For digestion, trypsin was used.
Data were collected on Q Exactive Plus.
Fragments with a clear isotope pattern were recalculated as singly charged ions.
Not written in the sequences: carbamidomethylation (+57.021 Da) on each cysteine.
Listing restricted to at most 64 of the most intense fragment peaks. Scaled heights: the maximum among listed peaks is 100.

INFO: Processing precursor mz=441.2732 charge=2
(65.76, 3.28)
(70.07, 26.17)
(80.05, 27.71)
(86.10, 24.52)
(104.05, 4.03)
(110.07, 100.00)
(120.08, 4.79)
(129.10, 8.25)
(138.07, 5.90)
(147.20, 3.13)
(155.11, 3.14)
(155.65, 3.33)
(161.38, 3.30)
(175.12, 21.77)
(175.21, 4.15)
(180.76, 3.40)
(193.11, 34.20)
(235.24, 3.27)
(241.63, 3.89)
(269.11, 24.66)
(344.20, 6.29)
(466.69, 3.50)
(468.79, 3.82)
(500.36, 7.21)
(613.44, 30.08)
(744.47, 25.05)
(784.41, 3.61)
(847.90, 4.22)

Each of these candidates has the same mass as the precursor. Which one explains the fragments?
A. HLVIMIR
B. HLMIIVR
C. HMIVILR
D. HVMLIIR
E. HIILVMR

The answer is C, HMIVILR. Matched b and y ions: 2 for A, 3 for B, 5 for C, 2 for D and 2 for E.

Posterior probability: 99%
Fragment annotation: 110.07 is immonium H, 613.44 is y(5), 744.47 is y(6), 269.11 is b(2), 86.10 is immonium L/I, 175.12 is y(1), 500.36 is y(4), 344.20 is int(MIV), 104.05 is immonium M